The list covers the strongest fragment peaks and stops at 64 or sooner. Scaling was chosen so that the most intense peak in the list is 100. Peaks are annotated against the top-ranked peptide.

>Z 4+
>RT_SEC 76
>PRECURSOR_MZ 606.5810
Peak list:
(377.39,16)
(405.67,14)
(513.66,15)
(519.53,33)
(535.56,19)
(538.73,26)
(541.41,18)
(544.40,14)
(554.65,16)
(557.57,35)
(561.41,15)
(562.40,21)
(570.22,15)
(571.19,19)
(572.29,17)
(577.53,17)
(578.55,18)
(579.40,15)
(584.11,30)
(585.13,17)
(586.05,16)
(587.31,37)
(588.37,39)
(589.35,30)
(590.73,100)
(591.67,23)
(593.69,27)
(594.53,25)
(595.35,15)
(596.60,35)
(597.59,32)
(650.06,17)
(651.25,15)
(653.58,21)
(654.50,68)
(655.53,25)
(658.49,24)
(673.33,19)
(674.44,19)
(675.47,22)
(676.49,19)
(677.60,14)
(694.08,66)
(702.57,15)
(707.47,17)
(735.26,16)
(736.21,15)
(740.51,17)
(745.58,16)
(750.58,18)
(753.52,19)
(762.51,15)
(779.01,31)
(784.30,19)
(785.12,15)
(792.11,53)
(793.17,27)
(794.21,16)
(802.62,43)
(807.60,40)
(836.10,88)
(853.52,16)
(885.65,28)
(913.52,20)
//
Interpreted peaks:
* 541.41 = b5+
* 590.73 = y19+++
* 654.50 = b6+
* 655.53 = b6+ isotope
* 658.49 = y13++
* 694.08 = y14++
* 750.58 = y15++
* 753.52 = b7+
* 779.01 = y16++
* 807.60 = y17++
* 836.10 = y18++
* 885.65 = y19++
Proposed peptide: IADQLIVGGGIANTFVAAQGHSVGK, highly likely
Chemical formula: C107H175N31O33
Monoisotopic mass: 2422.2969 Da
Matched intensity: 32%
Bond coverage: 8 of 24
Order not fixed by the main ion series: I1-L5, N13-K25

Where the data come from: Protease: trypsin. These spectra were measured on LTQ Orbitrap Velos. Expect fragment mass errors of up to 0.5 m/z.